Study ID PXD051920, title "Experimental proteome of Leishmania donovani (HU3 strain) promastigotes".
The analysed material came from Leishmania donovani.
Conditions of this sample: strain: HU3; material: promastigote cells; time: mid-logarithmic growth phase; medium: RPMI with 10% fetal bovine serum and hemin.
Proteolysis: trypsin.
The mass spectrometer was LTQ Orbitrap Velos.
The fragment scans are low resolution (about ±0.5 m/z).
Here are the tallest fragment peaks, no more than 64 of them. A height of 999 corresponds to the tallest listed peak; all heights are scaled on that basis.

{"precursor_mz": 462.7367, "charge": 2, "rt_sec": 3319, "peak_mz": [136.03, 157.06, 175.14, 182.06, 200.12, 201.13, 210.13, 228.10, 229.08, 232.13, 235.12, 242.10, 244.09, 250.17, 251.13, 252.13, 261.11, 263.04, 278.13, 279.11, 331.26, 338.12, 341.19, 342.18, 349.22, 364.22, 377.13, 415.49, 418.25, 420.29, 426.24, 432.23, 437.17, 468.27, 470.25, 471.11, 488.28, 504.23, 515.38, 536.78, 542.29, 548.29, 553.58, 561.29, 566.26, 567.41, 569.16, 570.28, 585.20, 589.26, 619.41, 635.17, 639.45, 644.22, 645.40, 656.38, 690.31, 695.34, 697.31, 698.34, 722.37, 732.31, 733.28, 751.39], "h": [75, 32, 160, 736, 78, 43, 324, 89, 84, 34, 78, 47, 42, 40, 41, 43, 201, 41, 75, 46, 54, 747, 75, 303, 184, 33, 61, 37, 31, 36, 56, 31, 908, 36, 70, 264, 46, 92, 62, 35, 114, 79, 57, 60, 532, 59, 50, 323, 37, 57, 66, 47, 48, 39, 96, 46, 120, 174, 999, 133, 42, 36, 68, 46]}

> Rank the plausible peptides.
1. QVMEVYR, confident, 99%

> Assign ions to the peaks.
136.03 (immonium Y); 157.06 (y1-H2O); 175.14 (y1); 200.12 (a2); 210.13 (b2-H2O); 228.10 (b2); 338.12 (y2); 341.19 (b3-H2O); 342.18 (b3-NH3); 349.22 (y5^2); 437.17 (y3); 470.25 (b4-H2O); 471.11 (b4-NH3); 488.28 (b4); 548.29 (y4-H2O); 566.26 (y4); 567.41 (y4 M+1); 569.16 (b5-H2O); 697.31 (y5); 698.34 (y5 M+1); 722.37 (a6); 732.31 (b6-H2O); 733.28 (b6-NH3)